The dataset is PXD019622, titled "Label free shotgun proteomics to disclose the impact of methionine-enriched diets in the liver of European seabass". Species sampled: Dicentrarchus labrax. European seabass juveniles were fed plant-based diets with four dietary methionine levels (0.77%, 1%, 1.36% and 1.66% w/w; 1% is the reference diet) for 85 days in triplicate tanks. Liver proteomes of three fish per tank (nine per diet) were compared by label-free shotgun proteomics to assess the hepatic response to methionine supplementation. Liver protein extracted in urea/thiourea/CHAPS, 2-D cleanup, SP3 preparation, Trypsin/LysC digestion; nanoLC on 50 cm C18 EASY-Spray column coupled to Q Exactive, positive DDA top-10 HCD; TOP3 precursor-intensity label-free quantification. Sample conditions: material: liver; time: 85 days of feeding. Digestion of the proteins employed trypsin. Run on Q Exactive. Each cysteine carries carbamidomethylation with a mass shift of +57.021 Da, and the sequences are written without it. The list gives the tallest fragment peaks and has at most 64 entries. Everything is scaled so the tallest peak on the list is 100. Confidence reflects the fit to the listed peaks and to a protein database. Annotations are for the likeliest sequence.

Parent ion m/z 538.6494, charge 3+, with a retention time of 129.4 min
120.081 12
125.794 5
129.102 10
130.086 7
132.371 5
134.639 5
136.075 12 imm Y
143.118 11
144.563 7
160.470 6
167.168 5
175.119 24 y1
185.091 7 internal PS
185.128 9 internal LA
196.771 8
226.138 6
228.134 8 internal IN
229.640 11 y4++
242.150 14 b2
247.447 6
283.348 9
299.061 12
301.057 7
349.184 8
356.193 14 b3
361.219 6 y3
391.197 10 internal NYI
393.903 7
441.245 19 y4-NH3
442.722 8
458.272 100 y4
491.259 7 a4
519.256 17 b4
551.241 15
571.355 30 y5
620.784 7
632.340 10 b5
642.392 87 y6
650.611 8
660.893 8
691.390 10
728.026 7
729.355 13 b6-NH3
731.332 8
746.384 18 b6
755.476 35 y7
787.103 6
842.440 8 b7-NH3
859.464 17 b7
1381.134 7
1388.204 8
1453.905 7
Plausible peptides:
1. LQNYINILALPSVR 99%
Mods: none; Formula: C74H124N20O20; Calculated mass: 1612.9301 Da; Precursor mass error: -2.3 ppm; Explained intensity: 67%; Cleavages seen: 11 of 13; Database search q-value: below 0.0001; Species: Dicentrarchus labrax; Neutral mass: 1612.926 Da; Residues the ladder does not order: L1-Q2, S12-V13